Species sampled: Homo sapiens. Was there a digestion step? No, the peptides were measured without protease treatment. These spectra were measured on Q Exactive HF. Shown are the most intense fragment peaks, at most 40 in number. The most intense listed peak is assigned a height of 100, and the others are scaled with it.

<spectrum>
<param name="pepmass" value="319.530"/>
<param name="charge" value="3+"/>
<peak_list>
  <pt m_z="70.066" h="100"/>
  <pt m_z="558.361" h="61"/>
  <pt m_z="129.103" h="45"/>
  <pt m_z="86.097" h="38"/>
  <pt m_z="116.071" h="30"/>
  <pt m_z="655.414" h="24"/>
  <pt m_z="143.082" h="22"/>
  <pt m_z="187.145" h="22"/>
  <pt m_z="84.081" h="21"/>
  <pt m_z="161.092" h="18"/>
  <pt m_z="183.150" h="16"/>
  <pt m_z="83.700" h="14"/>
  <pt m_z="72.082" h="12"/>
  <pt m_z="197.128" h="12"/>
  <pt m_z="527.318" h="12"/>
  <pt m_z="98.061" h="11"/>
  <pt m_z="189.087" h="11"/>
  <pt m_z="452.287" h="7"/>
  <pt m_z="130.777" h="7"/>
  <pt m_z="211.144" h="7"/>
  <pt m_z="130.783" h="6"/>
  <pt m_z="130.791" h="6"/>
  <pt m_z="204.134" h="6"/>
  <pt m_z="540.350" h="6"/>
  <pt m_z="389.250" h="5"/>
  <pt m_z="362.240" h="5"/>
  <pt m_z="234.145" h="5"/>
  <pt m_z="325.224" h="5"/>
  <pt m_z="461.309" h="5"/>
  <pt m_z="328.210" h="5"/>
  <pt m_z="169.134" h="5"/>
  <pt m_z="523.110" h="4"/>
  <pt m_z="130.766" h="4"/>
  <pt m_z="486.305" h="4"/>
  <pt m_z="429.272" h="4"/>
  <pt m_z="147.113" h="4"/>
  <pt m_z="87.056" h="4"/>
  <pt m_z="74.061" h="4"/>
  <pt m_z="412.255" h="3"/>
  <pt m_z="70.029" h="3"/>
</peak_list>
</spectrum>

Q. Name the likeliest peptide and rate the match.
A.
#1 STLPPVKSK	99%

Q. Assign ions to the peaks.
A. 70.066 [immonium P], 72.082 [immonium V], 74.061 [y_1++], 84.081 [immonium K-NH3], 86.097 [immonium L/I], 129.103 [y_1-H2O], 147.113 [y_1], 161.092 [a_2], 169.134 [PV-CO internal], 183.150 [LP-CO internal], 189.087 [b_2], 197.128 [PV internal], 211.144 [LP internal], 234.145 [y_2], 325.224 [PVK internal], 328.210 [y_6++], 362.240 [y_3], 412.255 [PVKS internal], 461.309 [y_4], 540.350 [y_5-H2O], 558.361 [y_5], 655.414 [y_6]

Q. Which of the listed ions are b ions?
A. b2.

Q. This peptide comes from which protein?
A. Brefeldin A-inhibited guanine nucleotide-exchange protein 1 (ARFGEF1, Q9Y6D6), residues 63 to 71.

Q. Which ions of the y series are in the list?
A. y1, y2, y3, y4, y5 and y6.